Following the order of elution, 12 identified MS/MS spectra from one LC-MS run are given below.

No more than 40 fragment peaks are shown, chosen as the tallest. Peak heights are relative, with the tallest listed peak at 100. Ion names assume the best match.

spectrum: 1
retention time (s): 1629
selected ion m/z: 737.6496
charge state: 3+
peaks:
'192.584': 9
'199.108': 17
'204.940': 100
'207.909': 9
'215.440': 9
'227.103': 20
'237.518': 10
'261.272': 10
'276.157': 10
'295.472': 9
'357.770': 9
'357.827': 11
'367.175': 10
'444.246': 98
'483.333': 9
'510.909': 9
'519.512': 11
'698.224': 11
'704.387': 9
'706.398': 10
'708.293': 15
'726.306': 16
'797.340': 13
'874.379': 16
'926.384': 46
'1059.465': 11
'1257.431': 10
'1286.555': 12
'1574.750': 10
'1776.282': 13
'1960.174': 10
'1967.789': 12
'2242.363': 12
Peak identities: 276.157 y2 | 367.175 b3 | 444.246 y4 | 708.293 b6-H2O | 726.306 b6 | 797.340 b7 | 874.379 y8 | 926.384 b8 | 1059.465 y10
Top hit: THQETEAEPEGQDEGEPAEK
Confidence: 0.90
Other contenders: -
Modified residues: none | Intensity explained: 40%

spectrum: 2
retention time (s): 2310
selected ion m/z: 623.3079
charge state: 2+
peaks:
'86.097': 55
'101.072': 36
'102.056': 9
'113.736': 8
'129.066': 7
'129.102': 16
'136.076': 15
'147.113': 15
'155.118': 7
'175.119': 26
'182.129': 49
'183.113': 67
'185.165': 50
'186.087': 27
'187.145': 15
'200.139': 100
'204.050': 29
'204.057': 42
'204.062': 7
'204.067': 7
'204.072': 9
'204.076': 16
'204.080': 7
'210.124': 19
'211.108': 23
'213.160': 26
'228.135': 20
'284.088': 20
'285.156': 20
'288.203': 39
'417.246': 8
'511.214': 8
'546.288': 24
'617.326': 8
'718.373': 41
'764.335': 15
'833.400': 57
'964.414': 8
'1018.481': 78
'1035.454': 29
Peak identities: 86.097 imm. L/I | 101.072 a1 | 102.056 imm. E | 175.119 y1 | 186.087 internal GQ | 200.139 a2 | 210.124 b2-H2O | 211.108 b2-NH3 | 228.135 b2 | 285.156 b3 | 288.203 y2 | 417.246 y3 | 511.214 b5-NH3 | 546.288 y4 | 617.326 y5 | 718.373 y6 | 833.400 y7 | 1018.481 y9
Top hit: QVGQDTAEELR
Confidence: 0.99
Other contenders: -
Modified residues: none | Intensity explained: 56%

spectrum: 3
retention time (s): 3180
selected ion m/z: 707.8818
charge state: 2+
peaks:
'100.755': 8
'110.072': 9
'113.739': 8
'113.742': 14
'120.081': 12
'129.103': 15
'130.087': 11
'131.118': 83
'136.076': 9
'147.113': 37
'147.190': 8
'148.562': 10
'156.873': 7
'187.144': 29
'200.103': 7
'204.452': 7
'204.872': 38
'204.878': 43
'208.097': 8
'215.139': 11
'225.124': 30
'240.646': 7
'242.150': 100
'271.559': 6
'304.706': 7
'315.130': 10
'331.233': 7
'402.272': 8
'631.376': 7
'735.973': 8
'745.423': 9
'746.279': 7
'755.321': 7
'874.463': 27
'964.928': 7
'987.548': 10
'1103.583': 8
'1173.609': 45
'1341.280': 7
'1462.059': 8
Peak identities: 129.103 y1-H2O | 130.087 y1-NH3 | 147.113 y1 | 200.103 internal QA | 225.124 b2-NH3 | 242.150 b2 | 315.130 internal QAD | 331.233 y3 | 402.272 y4 | 631.376 y6 | 745.423 y7 | 874.463 y8 | 987.548 y9 | 1173.609 y11
Top hit: LQADLENTQAALK
Confidence: 0.99
Other contenders: -
Modified residues: none | Intensity explained: 46%

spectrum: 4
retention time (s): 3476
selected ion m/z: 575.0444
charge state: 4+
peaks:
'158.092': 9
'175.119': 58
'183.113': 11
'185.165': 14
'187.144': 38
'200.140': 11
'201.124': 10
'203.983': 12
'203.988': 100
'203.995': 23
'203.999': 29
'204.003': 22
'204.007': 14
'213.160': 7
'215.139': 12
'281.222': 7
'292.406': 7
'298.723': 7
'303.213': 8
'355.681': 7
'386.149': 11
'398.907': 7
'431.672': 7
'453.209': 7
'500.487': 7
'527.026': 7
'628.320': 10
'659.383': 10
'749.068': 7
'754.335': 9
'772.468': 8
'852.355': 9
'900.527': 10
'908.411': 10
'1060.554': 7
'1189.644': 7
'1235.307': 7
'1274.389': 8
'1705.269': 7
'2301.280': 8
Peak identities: 200.140 y3-NH3++ | 303.213 y2 | 453.209 b4 | 659.383 y5 | 754.335 b7 | 772.468 y6 | 900.527 y7 | 908.411 b9-H2O | 1060.554 y8
Top hit: SDIHTEATALTPC[+57.0215]QLNEIRK
Confidence: 0.90
Other contenders: -
Modified residues: carbamidomethylation on C13 | Intensity explained: 14%

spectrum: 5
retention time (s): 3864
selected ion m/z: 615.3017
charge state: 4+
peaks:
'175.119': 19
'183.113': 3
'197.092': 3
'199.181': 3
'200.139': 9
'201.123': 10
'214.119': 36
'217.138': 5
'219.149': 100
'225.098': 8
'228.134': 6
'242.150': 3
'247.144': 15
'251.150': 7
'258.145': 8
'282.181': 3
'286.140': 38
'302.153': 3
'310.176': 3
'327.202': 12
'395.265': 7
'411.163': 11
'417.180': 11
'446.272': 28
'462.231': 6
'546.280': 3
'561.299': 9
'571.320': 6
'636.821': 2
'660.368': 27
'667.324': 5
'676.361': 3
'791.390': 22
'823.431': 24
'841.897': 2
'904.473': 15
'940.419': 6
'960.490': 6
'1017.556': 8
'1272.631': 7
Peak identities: 175.119 y1 | 219.149 a2 | 225.098 internal HS | 247.144 b2 | 251.150 internal IH | 286.140 internal DGL | 302.153 internal GLM | 411.163 internal HSGE | 417.180 internal DGLM | 446.272 y4 | 561.299 y5 | 636.821 y11++ | 660.368 y6 | 823.431 y7 | 841.897 y15++ | 960.490 y8 | 1272.631 y11
Top hit: FVDGLMIHSGEPTNHYVDTAVR
Confidence: 0.90
Other contenders: -
Modified residues: none | Intensity explained: 63%

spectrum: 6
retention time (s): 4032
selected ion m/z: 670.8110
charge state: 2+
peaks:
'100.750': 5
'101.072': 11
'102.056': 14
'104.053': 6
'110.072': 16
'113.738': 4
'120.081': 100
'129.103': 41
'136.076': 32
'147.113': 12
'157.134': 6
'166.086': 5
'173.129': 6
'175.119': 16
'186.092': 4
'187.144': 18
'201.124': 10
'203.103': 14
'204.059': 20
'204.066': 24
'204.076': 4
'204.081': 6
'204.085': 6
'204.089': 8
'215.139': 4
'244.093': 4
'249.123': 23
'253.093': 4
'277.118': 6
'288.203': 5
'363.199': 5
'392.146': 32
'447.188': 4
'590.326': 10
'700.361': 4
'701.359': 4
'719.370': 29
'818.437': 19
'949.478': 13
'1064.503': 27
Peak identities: 102.056 imm. E | 104.053 imm. M | 120.081 imm. F | 175.119 y1 | 187.144 internal LT-CO | 215.139 internal LT | 244.093 internal EN | 249.123 a2 | 277.118 b2 | 363.199 y3 | 392.146 b3 | 590.326 y5 | 701.359 y6-H2O | 719.370 y6 | 818.437 y7 | 949.478 y8 | 1064.503 y9
Top hit: FEDMVENLTSR
Confidence: 0.99
Other contenders: -
Modified residues: none | Intensity explained: 57%

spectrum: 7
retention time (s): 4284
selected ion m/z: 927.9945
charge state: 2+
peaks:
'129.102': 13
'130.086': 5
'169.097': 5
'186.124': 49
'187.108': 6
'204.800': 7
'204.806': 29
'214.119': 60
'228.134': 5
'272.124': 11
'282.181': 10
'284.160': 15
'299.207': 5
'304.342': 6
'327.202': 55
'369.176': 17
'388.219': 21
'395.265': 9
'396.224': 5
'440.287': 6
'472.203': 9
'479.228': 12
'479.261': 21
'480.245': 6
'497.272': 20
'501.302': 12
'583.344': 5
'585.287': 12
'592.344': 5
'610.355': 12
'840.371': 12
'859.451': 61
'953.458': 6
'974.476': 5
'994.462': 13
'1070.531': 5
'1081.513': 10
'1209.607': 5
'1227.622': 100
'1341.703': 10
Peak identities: 129.102 y1-H2O | 130.086 y1-NH3 | 186.124 a2 | 214.119 b2 | 272.124 internal GVD | 299.207 a3 | 327.202 b3 | 369.176 internal PGVD | 396.224 b4-H2O | 472.203 internal PSSEA | 479.228 y9-NH3++ | 497.272 b5-H2O | 585.287 internal PSSEAI | 610.355 b6-H2O | 859.451 y8 | 974.476 y9 | 1209.607 y12-H2O | 1227.622 y12
Top hit: NVLSTLPGVDPSSEAIQK
Confidence: 0.90
Other contenders: -
Modified residues: none | Intensity explained: 67%

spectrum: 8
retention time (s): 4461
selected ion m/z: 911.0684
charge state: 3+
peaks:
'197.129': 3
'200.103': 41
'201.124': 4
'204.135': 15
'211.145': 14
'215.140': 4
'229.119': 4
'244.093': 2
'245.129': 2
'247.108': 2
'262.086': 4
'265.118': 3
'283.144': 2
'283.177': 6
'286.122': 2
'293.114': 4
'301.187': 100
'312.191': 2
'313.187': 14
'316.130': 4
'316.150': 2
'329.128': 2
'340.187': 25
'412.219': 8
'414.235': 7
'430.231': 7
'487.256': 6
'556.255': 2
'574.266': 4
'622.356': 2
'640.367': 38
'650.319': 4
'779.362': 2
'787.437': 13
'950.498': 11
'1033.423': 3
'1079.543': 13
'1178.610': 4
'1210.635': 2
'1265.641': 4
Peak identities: 197.129 internal IT-H2O | 200.103 b2 | 201.124 internal VE-CO | 204.135 y2 | 211.145 internal PL | 215.140 internal IT | 229.119 internal VE | 244.093 internal NE | 245.129 internal FP | 262.086 internal TC[+57.0215] | 265.118 internal EY-CO | 283.177 y3-H2O | 293.114 internal EY | 301.187 y3 | 313.187 b3 | 316.150 internal SVE | 340.187 internal PLE | 412.219 y4-H2O | 414.235 b4 | 430.231 y4 | 487.256 internal FPLE | 556.255 b5-H2O | 574.266 b5 | 622.356 y6-H2O | 640.367 y6 | 787.437 y7 | 950.498 y8 | 1033.423 b9 | 1079.543 y9 | 1178.610 y10 | 1265.641 y11
Top hit: AQITC[+57.0215]TDNEDGTC[+57.0215]SVEYFPLEPGK
Confidence: 0.99
Other contenders: -
Modified residues: carbamidomethylation on C5 and carbamidomethylation on C13 | Intensity explained: 95%

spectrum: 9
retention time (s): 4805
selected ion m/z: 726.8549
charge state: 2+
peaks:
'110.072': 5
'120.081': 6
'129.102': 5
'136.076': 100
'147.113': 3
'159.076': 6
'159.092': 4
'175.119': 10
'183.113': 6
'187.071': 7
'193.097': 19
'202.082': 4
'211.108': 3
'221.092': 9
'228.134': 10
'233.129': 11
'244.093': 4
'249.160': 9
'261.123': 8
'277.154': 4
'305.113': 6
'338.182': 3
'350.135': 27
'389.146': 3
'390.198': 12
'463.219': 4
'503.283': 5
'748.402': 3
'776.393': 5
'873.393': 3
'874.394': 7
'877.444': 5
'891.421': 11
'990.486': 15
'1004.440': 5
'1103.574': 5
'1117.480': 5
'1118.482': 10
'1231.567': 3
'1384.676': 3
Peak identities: 129.102 y1-H2O | 136.076 imm. Y | 147.113 y1 | 159.076 a2 | 159.092 imm. W | 187.071 b2 | 228.134 internal IN | 244.093 internal NE | 249.160 internal YI-CO | 277.154 internal YI | 350.135 b3 | 389.146 internal DSW | 390.198 y3 | 463.219 b4 | 503.283 y4 | 776.393 y6 | 874.394 y7-NH3 | 891.421 y7 | 990.486 y8 | 1103.574 y9
Top hit: DAYIVDSWINEK
Confidence: 0.99
Other contenders: -
Modified residues: none | Intensity explained: 66%

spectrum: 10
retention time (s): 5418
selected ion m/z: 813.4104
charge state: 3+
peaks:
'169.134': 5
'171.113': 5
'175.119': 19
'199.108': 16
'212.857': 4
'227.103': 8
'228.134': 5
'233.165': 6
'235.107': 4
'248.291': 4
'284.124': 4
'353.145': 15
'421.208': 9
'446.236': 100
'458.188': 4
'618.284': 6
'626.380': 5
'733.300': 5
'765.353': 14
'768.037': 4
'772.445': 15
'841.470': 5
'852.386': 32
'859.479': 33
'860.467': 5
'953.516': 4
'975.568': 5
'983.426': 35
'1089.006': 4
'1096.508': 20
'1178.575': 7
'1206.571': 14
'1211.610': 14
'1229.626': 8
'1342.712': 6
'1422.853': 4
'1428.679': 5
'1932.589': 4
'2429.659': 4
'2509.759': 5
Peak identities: 175.119 y1 | 199.108 internal PE-CO | 227.103 internal PE | 228.134 internal QV | 235.107 internal FS | 284.124 internal PEG | 446.236 y4 | 618.284 y6 | 765.353 y7 | 772.445 b6 | 841.470 b7-H2O | 852.386 y8 | 859.479 b7 | 983.426 y9 | 1096.508 y10 | 1211.610 b11-H2O | 1229.626 b11 | 1342.712 b12
Top hit: RQIQVFSPEGSLLMSFGDPSSR
Confidence: 0.90
Other contenders: -
Modified residues: none | Intensity explained: 73%

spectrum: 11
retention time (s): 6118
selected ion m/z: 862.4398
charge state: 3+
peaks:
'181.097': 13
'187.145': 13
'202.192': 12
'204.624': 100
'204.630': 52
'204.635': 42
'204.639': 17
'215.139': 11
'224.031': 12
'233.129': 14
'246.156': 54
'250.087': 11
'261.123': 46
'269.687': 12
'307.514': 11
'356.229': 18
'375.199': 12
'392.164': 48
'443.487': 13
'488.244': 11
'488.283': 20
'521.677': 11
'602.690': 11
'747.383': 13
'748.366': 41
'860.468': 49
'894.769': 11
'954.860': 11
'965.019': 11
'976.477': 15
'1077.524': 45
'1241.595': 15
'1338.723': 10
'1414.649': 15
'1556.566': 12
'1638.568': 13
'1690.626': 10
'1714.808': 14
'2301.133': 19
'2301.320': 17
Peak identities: 246.156 y2 | 356.229 b4 | 375.199 y3 | 392.164 internal PYM | 488.283 y4 | 747.383 b7 | 748.366 y6 | 860.468 b8 | 976.477 y8 | 1077.524 y9 | 1414.649 y12
Top hit: KAGVPYMLPTLSSYTLDEMLEAR
Confidence: 0.90
Other contenders: -
Modified residues: none | Intensity explained: 37%

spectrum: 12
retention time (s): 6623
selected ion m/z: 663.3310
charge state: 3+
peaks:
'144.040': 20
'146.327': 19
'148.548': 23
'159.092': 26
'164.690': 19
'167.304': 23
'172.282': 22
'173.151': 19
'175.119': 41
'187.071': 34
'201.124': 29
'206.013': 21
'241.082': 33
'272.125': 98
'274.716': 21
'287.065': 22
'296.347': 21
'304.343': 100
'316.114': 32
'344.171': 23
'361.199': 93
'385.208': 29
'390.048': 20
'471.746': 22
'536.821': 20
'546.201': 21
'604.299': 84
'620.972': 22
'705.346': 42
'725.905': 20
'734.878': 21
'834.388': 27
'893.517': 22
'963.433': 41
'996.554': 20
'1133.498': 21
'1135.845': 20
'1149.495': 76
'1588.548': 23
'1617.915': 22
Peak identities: 159.092 imm. W | 175.119 y1 | 187.071 internal GE | 272.125 b3 | 316.114 internal GEE | 344.171 y2-NH3 | 361.199 y2 | 385.208 b4 | 604.299 y4 | 705.346 y5 | 834.388 y6 | 963.433 y7 | 1149.495 y9
Top hit: VGDIIDIIGEEETGWWR
Confidence: 0.99
Other contenders: -
Modified residues: none | Intensity explained: 49%

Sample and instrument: Protein digestion was performed with trypsin. Instrument: Q Exactive.